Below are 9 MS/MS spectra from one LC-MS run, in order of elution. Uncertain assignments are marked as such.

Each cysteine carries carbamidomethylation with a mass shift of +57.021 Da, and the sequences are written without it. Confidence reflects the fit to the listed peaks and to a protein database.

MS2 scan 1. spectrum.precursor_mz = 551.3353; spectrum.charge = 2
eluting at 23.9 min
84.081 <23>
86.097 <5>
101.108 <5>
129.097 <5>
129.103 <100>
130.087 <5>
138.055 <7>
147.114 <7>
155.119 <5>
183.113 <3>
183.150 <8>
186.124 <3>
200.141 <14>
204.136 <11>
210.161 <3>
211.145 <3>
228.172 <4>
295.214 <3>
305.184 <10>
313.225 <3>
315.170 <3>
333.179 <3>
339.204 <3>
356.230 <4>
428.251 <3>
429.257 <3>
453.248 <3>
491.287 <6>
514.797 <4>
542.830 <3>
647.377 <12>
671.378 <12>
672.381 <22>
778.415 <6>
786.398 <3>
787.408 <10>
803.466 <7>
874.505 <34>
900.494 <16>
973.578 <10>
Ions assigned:
147.11: y1
647.38: y6
874.51: y8
973.58: y9
228.17: b2
129.10: y1-H2O
130.09: y1-NH3
210.16: b2-H2O
211.15: b2-NH3
101.11: a1
542.83: parent-NH3²⁺
428.25: int VINT
84.08: imm K-NH3
86.10: imm L/I
Sequence: KVINTSKAP(ox)K
Conf.: very low
Alternative assignments: -

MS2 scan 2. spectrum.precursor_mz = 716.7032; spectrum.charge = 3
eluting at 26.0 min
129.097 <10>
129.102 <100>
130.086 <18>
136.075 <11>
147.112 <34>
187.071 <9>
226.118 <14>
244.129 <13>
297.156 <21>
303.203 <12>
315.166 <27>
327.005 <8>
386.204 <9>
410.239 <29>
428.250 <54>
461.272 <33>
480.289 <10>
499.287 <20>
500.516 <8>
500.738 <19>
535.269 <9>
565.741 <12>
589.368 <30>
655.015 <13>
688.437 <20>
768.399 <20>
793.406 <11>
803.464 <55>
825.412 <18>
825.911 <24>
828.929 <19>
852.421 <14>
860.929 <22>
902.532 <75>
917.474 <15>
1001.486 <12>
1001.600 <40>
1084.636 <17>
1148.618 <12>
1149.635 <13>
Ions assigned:
147.11: y1
303.20: y3
461.27: y5
589.37: y6
688.44: y7
803.46: y8
902.53: y9
1001.60: y10
825.41: y16²⁺
860.93: y17²⁺
917.47: y18²⁺
187.07: b2
315.17: b3
428.25: b4
499.29: b5
500.74: b10²⁺
129.10: y1-H2O
130.09: y1-NH3
1084.64: y11-CH4SO
828.93: y17-CH4SO²⁺
852.42: y17-NH3²⁺
297.16: b3-H2O
410.24: b4-H2O
565.74: b11-NH3²⁺
244.13: int DK
825.91: y16²⁺ isotope
Sequence: ADKLAN(deam)GSNQM(ox)VVDVKGTGVK
Conf.: low
Alternative assignments: ADKLANGSN(deam)QM(ox)VVDVKGTGVK (very low); ADKLANGSNQ(deam)M(ox)VVDVKGTGVK (very low)

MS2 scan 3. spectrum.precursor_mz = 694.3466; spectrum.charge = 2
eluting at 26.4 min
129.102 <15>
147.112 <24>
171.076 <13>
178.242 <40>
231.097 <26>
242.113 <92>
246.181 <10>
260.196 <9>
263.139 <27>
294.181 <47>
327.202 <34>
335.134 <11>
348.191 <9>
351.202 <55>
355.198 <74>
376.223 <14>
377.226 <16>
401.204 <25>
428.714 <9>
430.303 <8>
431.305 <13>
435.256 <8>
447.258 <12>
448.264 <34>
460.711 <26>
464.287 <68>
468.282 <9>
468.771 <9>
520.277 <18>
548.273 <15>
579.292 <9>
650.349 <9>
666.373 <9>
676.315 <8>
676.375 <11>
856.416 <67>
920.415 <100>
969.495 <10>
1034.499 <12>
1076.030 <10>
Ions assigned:
579.29: y4
920.42: y7
460.71: y7²⁺
171.08: b2
242.11: b3
355.20: b4
468.28: b5
676.32: y5-H2O
856.42: y7-CH4SO
428.71: y7-CH4SO²⁺
969.50: y8-CH4SO
327.20: a4
Sequence: (+26)-SGALLPEDKM(ox)ER
Conf.: very low
Alternative assignments: -

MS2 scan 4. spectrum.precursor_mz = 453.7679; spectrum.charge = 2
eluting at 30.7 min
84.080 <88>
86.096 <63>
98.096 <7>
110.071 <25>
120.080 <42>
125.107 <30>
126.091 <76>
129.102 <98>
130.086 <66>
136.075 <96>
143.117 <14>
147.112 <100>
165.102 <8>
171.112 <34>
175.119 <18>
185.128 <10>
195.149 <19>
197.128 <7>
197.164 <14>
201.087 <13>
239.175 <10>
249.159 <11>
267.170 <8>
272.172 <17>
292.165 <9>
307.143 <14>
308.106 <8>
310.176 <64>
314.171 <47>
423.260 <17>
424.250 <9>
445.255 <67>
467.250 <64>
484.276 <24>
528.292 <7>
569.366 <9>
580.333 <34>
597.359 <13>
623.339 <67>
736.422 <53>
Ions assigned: no ion series assigned
Sequence: unidentified

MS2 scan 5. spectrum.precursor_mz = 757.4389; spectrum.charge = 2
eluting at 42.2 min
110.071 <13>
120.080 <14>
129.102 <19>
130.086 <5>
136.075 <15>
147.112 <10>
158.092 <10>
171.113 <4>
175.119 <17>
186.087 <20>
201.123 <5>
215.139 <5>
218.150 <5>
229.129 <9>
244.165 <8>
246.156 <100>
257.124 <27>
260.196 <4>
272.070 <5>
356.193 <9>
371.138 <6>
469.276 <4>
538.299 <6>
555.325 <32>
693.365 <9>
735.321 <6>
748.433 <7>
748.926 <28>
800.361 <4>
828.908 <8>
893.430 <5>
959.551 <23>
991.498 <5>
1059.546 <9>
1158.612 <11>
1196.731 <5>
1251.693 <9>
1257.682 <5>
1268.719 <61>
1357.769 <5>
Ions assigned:
175.12: y1
246.16: y2
959.55: y9
1357.77: y13
555.33: b5
1268.72: b12
158.09: y1-NH3
229.13: y2-NH3
538.30: b5-NH3
469.28: b9-H2O²⁺
1251.69: b12-NH3
748.43: parent-H2O²⁺
748.93: parent-NH3²⁺
171.11: int AV
201.12: int SI
Sequence: RAVLDSIVTVVDAR
Conf.: fairly high
Alternative assignments: -
Elemental formula: C65H116N20O21
Explained intensity: 58%
Order not shown by the fragments: A2-D5, S6-D12

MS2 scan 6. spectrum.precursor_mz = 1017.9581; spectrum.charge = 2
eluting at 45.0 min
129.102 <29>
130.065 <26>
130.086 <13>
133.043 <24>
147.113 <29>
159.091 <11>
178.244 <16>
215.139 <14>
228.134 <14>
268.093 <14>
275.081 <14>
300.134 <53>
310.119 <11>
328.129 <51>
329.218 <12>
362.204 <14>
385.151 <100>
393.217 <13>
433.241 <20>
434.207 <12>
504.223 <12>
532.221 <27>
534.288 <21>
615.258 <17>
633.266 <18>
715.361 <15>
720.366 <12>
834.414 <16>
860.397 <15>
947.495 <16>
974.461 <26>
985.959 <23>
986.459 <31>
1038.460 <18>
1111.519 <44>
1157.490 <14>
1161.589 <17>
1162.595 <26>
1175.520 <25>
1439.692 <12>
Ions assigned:
147.11: y1
393.22: y3
1038.46: y8
1175.52: y9
328.13: b2
385.15: b3
532.22: b4
633.27: b5
860.40: b7
1157.49: b9
129.10: y1-H2O
130.09: y1-NH3
329.22: y3-CH4SO
715.36: y6-CH4SO
974.46: y8-CH4SO
1111.52: y9-CH4SO
1439.69: y12-CH4SO
310.12: b2-H2O
615.26: b5-H2O
300.13: a2
504.22: a4
985.96: parent-CH4SO²⁺
228.13: int NI
133.04: imm C(cam)
159.09: imm W
986.46: parent-CH4SO²⁺ isotope
Sequence: (+26)-DWGFTNIHCVEEQM(ox)VK
Conf.: fairly high
Alternative assignments: -
Explained intensity: 74%
Order not shown by the fragments: D1-W2, N6-I7, V10-Q13, M14-V15

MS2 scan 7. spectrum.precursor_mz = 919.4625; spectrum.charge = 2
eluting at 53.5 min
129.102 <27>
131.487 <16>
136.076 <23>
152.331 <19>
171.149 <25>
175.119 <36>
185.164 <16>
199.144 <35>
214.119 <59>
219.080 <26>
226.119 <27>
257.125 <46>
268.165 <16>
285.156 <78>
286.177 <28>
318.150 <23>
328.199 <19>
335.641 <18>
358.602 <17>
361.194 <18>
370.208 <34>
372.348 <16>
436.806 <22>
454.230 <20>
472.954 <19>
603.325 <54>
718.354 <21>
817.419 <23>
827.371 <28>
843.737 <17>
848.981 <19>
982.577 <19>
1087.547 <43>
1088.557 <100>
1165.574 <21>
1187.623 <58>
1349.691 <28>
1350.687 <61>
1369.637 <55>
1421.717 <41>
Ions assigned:
175.12: y1
603.33: y4
718.35: y5
817.42: y6
1088.56: y9
1187.62: y10
1350.69: y11
1421.72: y12
199.14: b2
286.18: b3
268.17: b3-H2O
171.15: a2
219.08: int SM
318.15: int VSM
136.08: imm Y
Sequence: VVSMAYVGN(deam)VVDLWER
Conf.: fairly high
Alternative assignments: -
Elemental formula: C83H128N20O25S
Explained intensity: 45%
Order not shown by the fragments: G8-V10, L13-E15

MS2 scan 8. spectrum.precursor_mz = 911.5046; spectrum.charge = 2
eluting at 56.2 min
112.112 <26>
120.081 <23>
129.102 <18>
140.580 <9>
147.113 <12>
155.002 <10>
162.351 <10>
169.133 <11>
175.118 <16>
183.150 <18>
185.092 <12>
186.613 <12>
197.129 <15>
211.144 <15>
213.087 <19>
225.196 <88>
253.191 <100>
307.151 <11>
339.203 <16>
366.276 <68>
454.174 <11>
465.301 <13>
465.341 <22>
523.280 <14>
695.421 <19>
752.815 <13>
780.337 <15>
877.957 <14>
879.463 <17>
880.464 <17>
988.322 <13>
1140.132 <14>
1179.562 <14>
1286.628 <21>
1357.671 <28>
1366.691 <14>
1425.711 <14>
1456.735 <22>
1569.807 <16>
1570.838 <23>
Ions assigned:
147.11: y1
695.42: y7
1286.63: y12
1357.67: y13
1456.74: y14
253.19: b2
366.28: b3
465.34: b4
129.10: y1-H2O
112.11: a1
225.20: a2
Sequence: (+26)-IIIVACGTSWHAGLIGK
Conf.: low
Alternative assignments: -

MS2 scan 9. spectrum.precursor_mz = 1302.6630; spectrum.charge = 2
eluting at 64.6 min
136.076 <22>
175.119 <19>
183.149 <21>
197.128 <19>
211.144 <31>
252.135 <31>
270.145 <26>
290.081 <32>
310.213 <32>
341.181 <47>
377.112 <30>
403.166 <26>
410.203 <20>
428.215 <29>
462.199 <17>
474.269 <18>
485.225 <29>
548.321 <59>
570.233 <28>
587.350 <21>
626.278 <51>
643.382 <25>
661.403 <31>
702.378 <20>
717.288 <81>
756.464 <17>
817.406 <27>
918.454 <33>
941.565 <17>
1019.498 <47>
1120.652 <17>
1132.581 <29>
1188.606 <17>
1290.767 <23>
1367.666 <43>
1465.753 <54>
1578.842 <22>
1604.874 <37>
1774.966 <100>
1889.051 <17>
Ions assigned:
474.27: y4
587.35: y5
702.38: y6
817.41: y7
918.45: y8
1019.50: y9
1132.58: y10
1465.75: y13
1578.84: y14
1774.97: y16
270.15: b2
341.18: b3
428.22: b4
717.29: b6
252.14: b2-H2O
410.20: b4-H2O
570.23: b5-H2O
183.15: int IP-CO
197.13: int PV
211.14: int IP
290.08: int CE
310.21: int IPV
377.11: int SCE
403.17: int CEI
643.38: int PVIYGL
136.08: imm Y
Sequence: (ac)-LNASCEIPVIYGLLTTDDLQQAK
Conf.: fairly high
Alternative assignments: -
Elemental formula: C114H186N28O39S
Explained intensity: 69%
Order not shown by the fragments: L1-N2, C5-E6, P8-V9, Y11-L13, Q20-K23

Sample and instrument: Source species: Prevotella intermedia ATCC 25611 = DSM 20706. Experimental condition: strain: ATCC 25611; medium: brain-heart infusion and tryptic soy broth with hemin, vitamin K and cysteine; time: 24 h growth. The peptides come from proteins digested with trypsin. Recorded on Orbitrap Fusion Lumos.